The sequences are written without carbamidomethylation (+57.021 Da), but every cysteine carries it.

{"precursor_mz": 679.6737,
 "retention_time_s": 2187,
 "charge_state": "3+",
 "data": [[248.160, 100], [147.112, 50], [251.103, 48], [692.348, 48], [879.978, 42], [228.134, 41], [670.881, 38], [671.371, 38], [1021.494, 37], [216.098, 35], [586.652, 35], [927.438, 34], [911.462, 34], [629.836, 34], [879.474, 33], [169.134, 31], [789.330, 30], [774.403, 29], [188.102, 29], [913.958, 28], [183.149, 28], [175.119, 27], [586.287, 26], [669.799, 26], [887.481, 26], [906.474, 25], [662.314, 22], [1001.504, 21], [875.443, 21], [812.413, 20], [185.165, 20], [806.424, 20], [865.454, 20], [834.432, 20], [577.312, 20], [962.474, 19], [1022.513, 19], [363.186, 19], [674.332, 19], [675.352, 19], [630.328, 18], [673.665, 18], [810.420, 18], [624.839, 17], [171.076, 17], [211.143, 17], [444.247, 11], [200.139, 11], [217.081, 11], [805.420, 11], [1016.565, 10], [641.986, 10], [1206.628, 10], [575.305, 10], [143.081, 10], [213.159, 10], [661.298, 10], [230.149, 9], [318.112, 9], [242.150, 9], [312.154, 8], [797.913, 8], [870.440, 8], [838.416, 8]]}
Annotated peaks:
248.16,y2
147.11,y1
692.35,y6
1021.49,y9
216.10,b2
911.46,y16²⁺
789.33,b7
188.10,a2
906.47,y8
577.31,y5
363.19,y3
674.33,y6-H2O
673.67,prec-H2O³⁺
624.84,y11²⁺
444.25,TKDV internal
805.42,y7
575.31,y10²⁺
230.15,y2-H2O
ID: NTNDTKDVKDTIDTIDTK (secure)
Modifications: none | Calculated monoisotopic mass: 2035.9910 Da | Precursor mass error: +4.1 ppm | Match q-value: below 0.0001 | Measured neutral mass: 2035.999 Da

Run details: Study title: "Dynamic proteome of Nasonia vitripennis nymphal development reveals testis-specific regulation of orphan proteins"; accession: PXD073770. Source species: Nasonia vitripennis. Enzymatic digestion was performed using trypsin. Spectrometer: Q Exactive HF.